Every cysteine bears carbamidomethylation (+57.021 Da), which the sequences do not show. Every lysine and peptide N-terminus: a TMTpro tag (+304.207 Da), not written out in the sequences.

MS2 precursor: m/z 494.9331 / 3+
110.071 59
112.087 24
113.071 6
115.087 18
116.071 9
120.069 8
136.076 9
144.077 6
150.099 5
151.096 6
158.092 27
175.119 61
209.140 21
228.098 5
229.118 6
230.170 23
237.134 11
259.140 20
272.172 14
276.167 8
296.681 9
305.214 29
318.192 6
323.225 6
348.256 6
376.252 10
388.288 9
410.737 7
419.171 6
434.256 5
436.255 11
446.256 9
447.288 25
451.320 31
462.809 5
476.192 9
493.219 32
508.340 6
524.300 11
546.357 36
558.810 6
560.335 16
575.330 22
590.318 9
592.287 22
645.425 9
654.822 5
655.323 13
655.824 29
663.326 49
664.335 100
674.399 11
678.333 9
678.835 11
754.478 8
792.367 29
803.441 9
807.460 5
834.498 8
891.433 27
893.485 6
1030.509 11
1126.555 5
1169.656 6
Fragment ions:
R-17 immonium 112.09
y1-17 158.09
y1 175.12
y2-17 259.14
y2 276.17
b2^2+ 296.68
whole tag 305.21
b4^2+ 410.74
y3-17 419.17
b1 436.26
b5^2+ 446.26
y4-17 476.19
y4 493.22
b7^2+ 524.30
b2-17 575.33
y5 592.29
y6 663.33
b3-17 674.40
y7 792.37
b4-17 803.44
y8 891.43
y9-17 1030.51
Possible peptides:
  MRVEAVGCTR, probability 99%
Mods: only the fixed ones; Precursor error: +0.5 ppm; Bonds covered: 9 of 9; Protein match: Isoform 7 of Obscurin (OBSCN, Q5VST9-7); Location: 1955-1964; Taxon: Homo sapiens; Precursor neutral mass: 1481.777 Da

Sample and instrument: The origin of the sample is Homo sapiens. The peptides result from digestion with trypsin. Mass spectrometer: Orbitrap Exploris 480. Fragmentation method: HCD.